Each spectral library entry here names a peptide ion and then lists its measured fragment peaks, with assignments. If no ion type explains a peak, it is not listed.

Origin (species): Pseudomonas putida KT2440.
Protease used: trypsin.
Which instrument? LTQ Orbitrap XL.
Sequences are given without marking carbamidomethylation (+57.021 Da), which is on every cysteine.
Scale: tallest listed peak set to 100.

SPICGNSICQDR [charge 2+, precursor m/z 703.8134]
157.098, 33 <a2>
175.119, 14 <y1>
185.093, 50 <b2>
280.167, 8 <b3-H2O>
298.177, 16 <b3>
578.237, 19 <y4>
660.298, 20 <y11++>
778.357, 8 <y6>
892.398, 7 <y7>
949.419, 62 <y8>
1109.450, 100 <y9>
1222.533, 16 <y10>
Estimated confidence: secure, 99%

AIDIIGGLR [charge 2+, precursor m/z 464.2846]
86.097, 81 <Imm-L/I>
157.133, 100 <a2>
175.119, 19 <y1>
185.128, 29 <b2>
201.123, 13 <int. ID-CO>
229.116, 2 <int. ID>
300.154, 41 <b3>
402.246, 34 <y4>
413.240, 6 <b4>
515.328, 41 <y5>
628.414, 14 <y6>
743.438, 69 <y7>
Estimated confidence: secure, 99%